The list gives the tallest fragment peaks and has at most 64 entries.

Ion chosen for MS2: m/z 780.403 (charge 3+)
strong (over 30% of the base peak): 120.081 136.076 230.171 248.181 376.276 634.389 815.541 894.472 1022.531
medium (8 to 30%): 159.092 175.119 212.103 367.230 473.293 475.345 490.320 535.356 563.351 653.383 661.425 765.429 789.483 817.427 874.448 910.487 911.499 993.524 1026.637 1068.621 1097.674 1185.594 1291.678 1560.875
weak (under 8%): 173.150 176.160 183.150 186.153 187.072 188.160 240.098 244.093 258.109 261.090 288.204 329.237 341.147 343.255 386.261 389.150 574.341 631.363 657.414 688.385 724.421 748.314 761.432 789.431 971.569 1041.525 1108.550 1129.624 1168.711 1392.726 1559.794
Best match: (tmt)-HPVAMEQYLMEGAYNK(tmt)
Conf.: very strong
Molecular formula: C99[13C]8H165N23[15N]2O29S2 | Cleavages seen: 13 of 15 | Order not fixed by the main ion series: P2-V3, E11-G12
Ion assignments:
mz,ion
136.076,immonium Y
187.072,internal-EG
230.171,cleaved tag
240.098,internal-EQ-H2O
258.109,internal-EQ
261.090,internal-ME
367.230,b1+
376.276,y1+
389.150,internal-MEQ
473.293,y2-NH3+
490.320,y2+
535.356,a3+
563.351,b3+
634.389,b4+
653.383,y3+
724.421,y4+
765.429,b5+
894.472,b6+
910.487,y6+
1022.531,b7+
1041.525,y7+
1185.594,b8+

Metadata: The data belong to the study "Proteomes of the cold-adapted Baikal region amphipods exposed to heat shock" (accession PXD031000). Conditions of this sample: organism: Eulimnogammarus verrucosus; material: whole body; mixed conditions: heat shock (24.6 °C, 24 h), control 6 °C before and after exposition, pooled reference. Protease for the digest: trypsin. Instrument used: Q Exactive. Fragment m/z values are singly charged equivalents where a charge could be assigned, and as recorded otherwise.